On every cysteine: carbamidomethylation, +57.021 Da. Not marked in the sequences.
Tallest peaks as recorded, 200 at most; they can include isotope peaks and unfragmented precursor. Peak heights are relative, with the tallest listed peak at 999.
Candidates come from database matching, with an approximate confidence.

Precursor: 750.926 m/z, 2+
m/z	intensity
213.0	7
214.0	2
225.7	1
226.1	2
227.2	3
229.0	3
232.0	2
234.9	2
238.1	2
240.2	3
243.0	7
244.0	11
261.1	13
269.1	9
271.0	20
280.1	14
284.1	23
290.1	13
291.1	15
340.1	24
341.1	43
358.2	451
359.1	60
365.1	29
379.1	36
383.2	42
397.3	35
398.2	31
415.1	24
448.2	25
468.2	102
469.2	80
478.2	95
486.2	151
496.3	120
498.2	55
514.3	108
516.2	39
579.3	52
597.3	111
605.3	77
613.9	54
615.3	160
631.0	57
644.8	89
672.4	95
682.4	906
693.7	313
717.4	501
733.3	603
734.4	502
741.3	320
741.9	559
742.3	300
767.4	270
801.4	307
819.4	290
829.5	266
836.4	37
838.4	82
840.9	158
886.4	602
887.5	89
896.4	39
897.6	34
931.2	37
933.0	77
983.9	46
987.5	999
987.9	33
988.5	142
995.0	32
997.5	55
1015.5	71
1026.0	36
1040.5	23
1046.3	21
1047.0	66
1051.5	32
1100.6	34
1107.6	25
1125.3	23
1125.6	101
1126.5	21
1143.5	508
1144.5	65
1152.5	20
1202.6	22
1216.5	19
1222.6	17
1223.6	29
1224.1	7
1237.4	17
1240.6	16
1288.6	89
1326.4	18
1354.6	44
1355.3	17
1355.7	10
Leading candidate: LVSTITGFPVQPNK
Probability: 99%
Theoretical neutral mass: 1499.8348 Da | Cleavages seen: 9 of 13 | Precursor neutral mass: 1499.837 Da | Order taken from the database: L1-V2, S3-T4, P9-V10, P12-N13
Fragment matches: y(3)-H2O+ at 340.1, y(3)-NH3+ at 341.1, y(3)+ at 358.2, y(3)+ M+1 at 359.1, b(4)-H2O+ at 383.2, y(4)-H2O+ at 468.2, y(4)+ at 486.2, b(5)-H2O+ at 496.3, b(5)+ at 514.3, b(6)-H2O+ at 597.3, b(6)+ at 615.3, y(12)++ at 644.8, b(7)+ at 672.4, y(6)+ at 682.4, parent-H2O++ at 741.9, b(8)-H2O+ at 801.4, b(8)+ at 819.4, y(7)+ at 829.5, y(8)+ at 886.4, y(8)+ M+1 at 887.5, y(9)+ at 987.5, b(10)-H2O+ at 997.5, b(10)+ at 1015.5, y(10)+ at 1100.6, b(11)-H2O+ at 1125.6, b(11)+ at 1143.5, b(11)+ M+1 at 1144.5, b(12)-NH3+ at 1223.6, y(12)+ at 1288.6, b(13)+ at 1354.6

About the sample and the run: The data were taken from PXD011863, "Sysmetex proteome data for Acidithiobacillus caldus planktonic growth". The sample derives from Acidithiobacillus caldus. Recorded for this sample: material: planktonic cells. The digestion used trypsin. Mass spectrometer: LTQ Orbitrap Elite. Fragments were measured at unit resolution, so match them within 0.5 m/z.